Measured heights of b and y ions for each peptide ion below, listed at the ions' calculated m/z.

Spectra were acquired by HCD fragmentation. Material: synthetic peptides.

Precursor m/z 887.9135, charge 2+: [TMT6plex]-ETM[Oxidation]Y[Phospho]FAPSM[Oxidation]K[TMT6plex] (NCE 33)
359.21 100 (b1) | 707.40 80 (y4) | 376.28 60 (y1) | 460.26 46 (b2) | 1068.43 37 (b6) |
778.43 22 (y5) | 997.39 15 (b5) | 925.50 14 (y6) | 607.30 13 (b3) | 523.31 12 (y2) |
850.33 12 (b4) | 1416.61 6 (y9) | 610.34 5 (y3) | 1168.53 5 (y7) | 1315.57 3 (y8)

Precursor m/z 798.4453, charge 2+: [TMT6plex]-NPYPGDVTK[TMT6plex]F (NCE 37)
992.56 100 (y7) | 344.21 83 (b1) | 1252.68 42 (y9) | 604.33 39 (b3) | 723.46 32 (y4) |
624.39 25 (y3) | 441.27 22 (b2) | 873.43 22 (b6) | 523.34 16 (y2) | 895.51 10 (y6) |
1155.62 10 (y8) | 715.91 9 (b9++) | 838.49 9 (y5) | 496.78 7 (y7++) | 972.50 6 (b7) |
1073.55 3 (b8) | 578.32 2 (y8++) | 758.40 2 (b5)

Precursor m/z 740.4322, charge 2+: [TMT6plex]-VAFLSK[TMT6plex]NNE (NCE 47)
400.28 100 (b2) | 329.24 80 (b1) | 547.34 76 (b3) | 660.43 25 (b4) | 820.44 14 (y5) |
747.46 10 (b5) | 733.40 9 (y4) | 933.52 6 (y6) | 552.86 4 (b6++) | 1151.63 4 (y8) |
1080.59 3 (y7)

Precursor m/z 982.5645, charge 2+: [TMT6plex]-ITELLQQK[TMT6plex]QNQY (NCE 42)
573.34 100 (b3) | 686.43 59 (b4) | 343.25 51 (b1) | 444.30 29 (b2) | 799.51 27 (b5) |
927.57 16 (b6) | 909.50 10 (y5) | 1055.63 8 (b7) | 706.95 5 (b8++) | 1037.56 5 (y6) |
770.98 3 (b9++) | 828.00 3 (b10++) | 1165.62 3 (y7) | 1278.70 2 (y8)

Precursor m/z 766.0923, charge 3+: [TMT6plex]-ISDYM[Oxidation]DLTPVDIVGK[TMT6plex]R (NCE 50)
545.31 100 (b3) | 175.12 28 (y1) | 343.25 28 (b1) | 708.38 24 (b4) | 430.29 13 (b2) |
801.55 13 (y5) | 401.28 12 (y5++) | 556.85 10 (y8++) | 1112.70 7 (y8) | 532.38 6 (y2) |
589.40 5 (y3) | 688.47 5 (y4) | 916.58 4 (y6) | 344.74 2 (y4++) | 970.44 2 (b6) |
1015.65 2 (y7) | 295.20 1 (y3++)

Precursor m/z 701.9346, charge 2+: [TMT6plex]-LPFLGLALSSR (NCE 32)
343.25 100 (b1) | 1060.61 73 (y10) | 175.12 7 (y1) | 703.41 7 (y7) | 757.48 6 (b5) |
941.60 5 (b7) | 530.81 4 (y10++) | 587.38 4 (b3) | 700.46 4 (b4) | 816.49 4 (y8) |
870.57 3 (b6) | 1054.69 3 (b8) | 349.18 2 (y3) | 533.30 2 (y5) | 963.56 2 (y9) |
262.15 1 (y2) | 440.31 1 (b2) | 462.27 1 (y4) | 646.39 1 (y6) | 1141.72 1 (b9)

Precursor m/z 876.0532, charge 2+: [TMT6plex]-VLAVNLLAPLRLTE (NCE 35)
329.24 100 (b1) | 513.36 94 (b3) | 442.32 72 (b2) | 726.47 58 (b5) | 612.43 53 (b4) |
1139.68 43 (y10) | 839.56 41 (b6) | 695.46 39 (b11++) | 1023.68 39 (b8) | 1309.78 39 (y12) |
1422.87 39 (y13) | 728.43 35 (y6) | 799.47 32 (y7) | 952.64 32 (b7) | 912.55 30 (y8) |
1238.75 28 (y11) | 1025.64 25 (y9) | 802.53 18 (b13++) | 752.00 11 (b12++) | 518.29 7 (y4) |
249.11 3 (y2) | 148.06 2 (y1)

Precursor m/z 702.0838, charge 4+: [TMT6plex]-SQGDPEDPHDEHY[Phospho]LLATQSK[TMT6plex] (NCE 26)
463.31 100 (y2) | 643.93 70 (b14+++) | 681.63 59 (b15+++) | 617.31 48 (b4) | 591.37 47 (y3) |
958.43 47 (b7) | 705.31 41 (b16+++) | 692.41 36 (y4) | 346.71 35 (y4++) | 1057.46 30 (b16++) |
376.28 25 (y1) | 763.45 24 (y5) | 606.24 18 (b13+++) | 738.99 18 (b17+++) | 730.34 17 (y16+++) |
1021.94 17 (b15++) | 781.68 14 (b18+++) | 296.19 13 (y3++) | 616.63 12 (y13+++) | 965.40 12 (b14++) |
908.85 7 (b13++) | 1107.98 6 (b17++) | 843.40 5 (b6) | 876.54 5 (y6) | 924.45 5 (y13++) |
495.31 3 (y7++)

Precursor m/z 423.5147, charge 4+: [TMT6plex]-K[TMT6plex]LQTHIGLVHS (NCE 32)
533.84 100 (b5++) | 412.93 97 (b7+++) | 465.31 87 (b4++) | 414.79 61 (b3++) | 243.11 49 (y2) |
483.65 33 (b9+++) | 618.90 32 (b7++) | 356.23 30 (b5+++) | 512.28 30 (y5) | 450.63 26 (b8+++) |
350.76 16 (b2++) | 675.44 14 (b8++) | 393.93 11 (b6+++) | 106.05 8 (y1) | 342.18 8 (y3) |
590.38 7 (b6++) | 625.37 7 (y6) | 294.22 6 (b1++) | 455.26 3 (y4) | 313.19 2 (y6++) |
381.72 2 (y7++) | 529.34 2 (b10+++) | 724.97 2 (b9++) | 929.62 2 (b4) | 496.27 1 (y9++) |
828.57 1 (b3)

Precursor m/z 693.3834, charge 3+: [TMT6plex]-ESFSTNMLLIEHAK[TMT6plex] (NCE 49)
447.31 100 (y2) | 895.44 86 (b6) | 376.28 72 (y1) | 446.24 44 (b2) | 593.31 36 (b3) |
359.21 31 (b1) | 680.35 30 (b4) | 781.39 29 (b5) | 584.37 28 (y3) | 1026.48 20 (b7) |
292.69 19 (y3++) | 713.41 12 (y4) | 826.50 5 (y5) | 1139.56 5 (b8) | 357.21 4 (y4++) |
470.29 1 (y6++) | 939.58 1 (y6)

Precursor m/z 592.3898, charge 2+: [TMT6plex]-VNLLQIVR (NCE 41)
797.51 100 (b5) | 556.37 99 (b3) | 175.12 94 (y1) | 669.45 83 (b4) | 443.28 47 (b2) |
855.54 45 (y7) | 329.24 25 (b1) | 910.59 20 (b6) | 628.41 16 (y5) | 741.50 13 (y6) |
274.19 11 (y2) | 515.33 11 (y4) | 387.27 9 (y3) | 371.25 3 (y6++)